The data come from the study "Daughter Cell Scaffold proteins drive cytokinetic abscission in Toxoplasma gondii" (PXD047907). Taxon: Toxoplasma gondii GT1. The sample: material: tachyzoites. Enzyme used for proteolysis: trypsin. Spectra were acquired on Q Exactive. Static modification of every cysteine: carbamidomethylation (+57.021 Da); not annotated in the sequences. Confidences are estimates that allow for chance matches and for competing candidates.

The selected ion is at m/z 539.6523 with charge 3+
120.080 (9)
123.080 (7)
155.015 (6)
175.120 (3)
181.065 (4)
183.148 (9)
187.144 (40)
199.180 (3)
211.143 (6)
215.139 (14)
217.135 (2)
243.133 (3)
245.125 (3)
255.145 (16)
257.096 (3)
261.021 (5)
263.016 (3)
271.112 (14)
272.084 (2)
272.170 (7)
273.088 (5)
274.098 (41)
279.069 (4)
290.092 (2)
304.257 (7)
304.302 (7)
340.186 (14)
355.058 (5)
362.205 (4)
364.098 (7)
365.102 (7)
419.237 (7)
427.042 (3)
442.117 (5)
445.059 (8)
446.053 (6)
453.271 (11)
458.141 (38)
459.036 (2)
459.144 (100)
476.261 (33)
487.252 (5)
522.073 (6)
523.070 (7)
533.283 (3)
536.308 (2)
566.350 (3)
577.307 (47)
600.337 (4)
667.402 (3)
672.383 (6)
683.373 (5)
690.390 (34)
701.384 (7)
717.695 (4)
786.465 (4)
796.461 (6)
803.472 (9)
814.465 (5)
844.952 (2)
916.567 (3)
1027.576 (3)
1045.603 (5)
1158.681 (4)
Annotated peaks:
imm. F: 120.080
y1: 175.120
internal-PL-CO: 183.148
a2: 187.144
internal-PL: 211.143
b2: 215.139
internal-FP-CO: 217.135
internal-LE: 243.133
internal-FP: 245.125
y2-NH3: 255.145
y2: 272.170
internal-PLE: 340.186
b3: 362.205
y3: 419.237
internal-PLEL: 453.271
y4: 476.261
internal-FPLE: 487.252
internal-PLELL: 566.350
y5: 577.307
y6-H2O: 672.383
b6-H2O: 683.373
y6: 690.390
b6: 701.384
b7-H2O: 796.461
y7: 803.472
b7: 814.465
y8: 916.567
y9-H2O: 1027.576
y9: 1045.603
y10: 1158.681
Candidate: TIFPLELLLTGFPR (prob. 99%)
PTMs: none
Formula: C79H125N17O19
Theoretical neutral mass: 1615.9338 Da
Matched intensity: 49%
Cleavages seen: 12 of 13
From protein: rRNA pseudouridine synthase (TGGT1_214210, A0A125YRK0)
Position in protein: 277-290
Species: Toxoplasma gondii